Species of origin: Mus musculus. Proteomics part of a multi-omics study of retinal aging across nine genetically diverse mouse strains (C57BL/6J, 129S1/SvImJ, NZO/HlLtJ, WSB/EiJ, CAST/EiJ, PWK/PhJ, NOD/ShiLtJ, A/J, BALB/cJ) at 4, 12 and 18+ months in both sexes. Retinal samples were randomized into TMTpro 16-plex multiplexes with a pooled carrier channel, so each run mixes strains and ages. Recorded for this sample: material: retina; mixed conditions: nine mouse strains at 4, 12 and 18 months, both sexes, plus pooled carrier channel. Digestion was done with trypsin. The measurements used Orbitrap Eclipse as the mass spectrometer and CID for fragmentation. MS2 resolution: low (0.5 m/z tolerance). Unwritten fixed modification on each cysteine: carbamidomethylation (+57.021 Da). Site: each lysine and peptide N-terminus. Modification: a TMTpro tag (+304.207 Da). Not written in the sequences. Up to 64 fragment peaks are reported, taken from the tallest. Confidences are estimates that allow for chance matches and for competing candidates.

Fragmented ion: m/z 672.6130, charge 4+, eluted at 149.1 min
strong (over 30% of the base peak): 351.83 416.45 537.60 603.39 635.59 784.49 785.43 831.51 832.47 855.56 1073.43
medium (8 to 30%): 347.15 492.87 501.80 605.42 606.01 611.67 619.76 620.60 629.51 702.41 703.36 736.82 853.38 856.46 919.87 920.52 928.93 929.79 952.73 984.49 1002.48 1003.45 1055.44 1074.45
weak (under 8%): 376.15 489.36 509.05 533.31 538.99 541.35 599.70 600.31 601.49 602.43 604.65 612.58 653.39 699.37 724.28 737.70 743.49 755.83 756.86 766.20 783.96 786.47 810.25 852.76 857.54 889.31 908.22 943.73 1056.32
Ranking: {"ALNVEPDGTGLTCSLAPNILSQL": "90%"}
PTMs: only the fixed ones; Backbone bonds with an ion: 9 of 22; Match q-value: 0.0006; Protein match: Peroxiredoxin-5, mitochondrial (Prdx5, P99029); Protein positions: 188-210; Organism: Mus musculus; Order taken from the database: P6-T12, C13-L15, P17-L20, S21-L23
Assigned peaks: y3 347.15; b4++ 351.83; b1 376.15; b5++ 416.45; b2 489.36; b3 603.39; b4 702.41; b12++ 736.82; y7 784.49; y7 isotope 785.43; b5 831.51; b5 isotope 832.47; y8 855.56; y8 isotope 856.46; b16++ 952.73